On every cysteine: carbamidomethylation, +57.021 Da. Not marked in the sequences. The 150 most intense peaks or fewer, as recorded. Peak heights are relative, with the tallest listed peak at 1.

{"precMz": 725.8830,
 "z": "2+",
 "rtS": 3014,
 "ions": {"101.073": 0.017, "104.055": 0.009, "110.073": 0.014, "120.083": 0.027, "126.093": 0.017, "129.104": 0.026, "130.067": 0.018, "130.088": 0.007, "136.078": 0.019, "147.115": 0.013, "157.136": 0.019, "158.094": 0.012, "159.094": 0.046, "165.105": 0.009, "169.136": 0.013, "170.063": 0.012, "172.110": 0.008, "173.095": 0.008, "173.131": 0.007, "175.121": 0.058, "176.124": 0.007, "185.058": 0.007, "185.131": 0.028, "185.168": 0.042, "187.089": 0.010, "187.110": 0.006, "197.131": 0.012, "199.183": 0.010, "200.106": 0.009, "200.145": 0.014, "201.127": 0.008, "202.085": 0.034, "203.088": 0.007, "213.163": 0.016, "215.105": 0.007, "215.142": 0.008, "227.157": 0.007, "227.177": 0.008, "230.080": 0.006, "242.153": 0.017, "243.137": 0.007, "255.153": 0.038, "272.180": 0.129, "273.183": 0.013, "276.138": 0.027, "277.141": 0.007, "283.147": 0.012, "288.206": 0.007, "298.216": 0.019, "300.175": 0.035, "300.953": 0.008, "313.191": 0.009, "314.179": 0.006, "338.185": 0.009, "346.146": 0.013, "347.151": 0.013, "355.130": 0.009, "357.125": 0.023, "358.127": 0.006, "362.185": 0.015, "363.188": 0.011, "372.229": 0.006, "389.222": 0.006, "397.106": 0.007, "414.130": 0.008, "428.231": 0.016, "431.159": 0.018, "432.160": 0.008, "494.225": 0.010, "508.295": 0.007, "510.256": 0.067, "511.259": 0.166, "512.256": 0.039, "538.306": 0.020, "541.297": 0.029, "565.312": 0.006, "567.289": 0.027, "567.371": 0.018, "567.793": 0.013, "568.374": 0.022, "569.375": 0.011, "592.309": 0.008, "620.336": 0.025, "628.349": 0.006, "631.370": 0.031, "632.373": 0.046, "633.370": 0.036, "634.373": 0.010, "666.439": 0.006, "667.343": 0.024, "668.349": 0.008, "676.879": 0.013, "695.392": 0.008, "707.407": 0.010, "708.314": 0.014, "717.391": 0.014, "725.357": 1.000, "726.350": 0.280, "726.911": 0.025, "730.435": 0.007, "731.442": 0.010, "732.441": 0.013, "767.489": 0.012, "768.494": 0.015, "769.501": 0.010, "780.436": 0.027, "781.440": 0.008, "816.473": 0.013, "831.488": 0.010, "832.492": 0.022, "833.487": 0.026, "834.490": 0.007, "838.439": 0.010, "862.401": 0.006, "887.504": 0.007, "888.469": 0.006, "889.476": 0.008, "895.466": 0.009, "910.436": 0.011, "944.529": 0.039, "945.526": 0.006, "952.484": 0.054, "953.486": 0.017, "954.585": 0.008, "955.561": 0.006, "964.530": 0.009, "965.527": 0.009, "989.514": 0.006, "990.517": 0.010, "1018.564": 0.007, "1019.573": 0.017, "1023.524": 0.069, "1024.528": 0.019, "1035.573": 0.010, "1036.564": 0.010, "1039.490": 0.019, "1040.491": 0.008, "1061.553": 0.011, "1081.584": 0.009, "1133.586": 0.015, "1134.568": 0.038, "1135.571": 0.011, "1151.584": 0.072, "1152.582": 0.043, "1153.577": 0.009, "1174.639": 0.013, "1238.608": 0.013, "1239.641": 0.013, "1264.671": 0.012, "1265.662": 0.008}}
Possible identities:
  WIQAGDIETVYR	secure
Modifications: none
Precursor error: +18.1 ppm
Share of listed intensity explained: 21%
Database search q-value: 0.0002
Protein match: Replication restart protein PriA (priA, A0A1D2LDI7)
Neutral mass: 1449.751 Da
Residues the ladder does not order: I7-E8, T9-V10
Ions assigned:
immonium Q 101.073
immonium Y 136.078
y1-NH3 158.094
immonium W 159.094
y1 175.121
y1 isotope 176.124
a2 272.180
a2 isotope 273.183
b2 300.175
internal IQA 313.191
y2 338.185
b3 428.231
y4 538.306
y10-H2O++ 567.289
y10-H2O++ isotope 567.793
y6 780.436
y6 isotope 781.440
y7 895.466
y8 952.484
y8 isotope 953.486
y9 1023.524
y9 isotope 1024.528
y10-NH3 1134.568
y10-NH3 isotope 1135.571
y10 1151.584
y10 isotope 1152.582
y10 2nd isotope 1153.577
y11 1264.671
Another precursor seems to contribute: SNNDWTVPM(+15.99)VIR/2 at m/z 724.36, with b2 202.085, y2 288.206, b4 431.159, y5 631.370, y6 730.435, y7 831.488

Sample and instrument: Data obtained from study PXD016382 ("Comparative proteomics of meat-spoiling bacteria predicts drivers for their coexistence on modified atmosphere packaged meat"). Conditions of this sample: material: bacterial cells; medium: meat simulation medium; time: exponential growth phase. Proteins were subjected to digestion with trypsin. Instrument used: Q Exactive HF-X. Fragmentation used: HCD.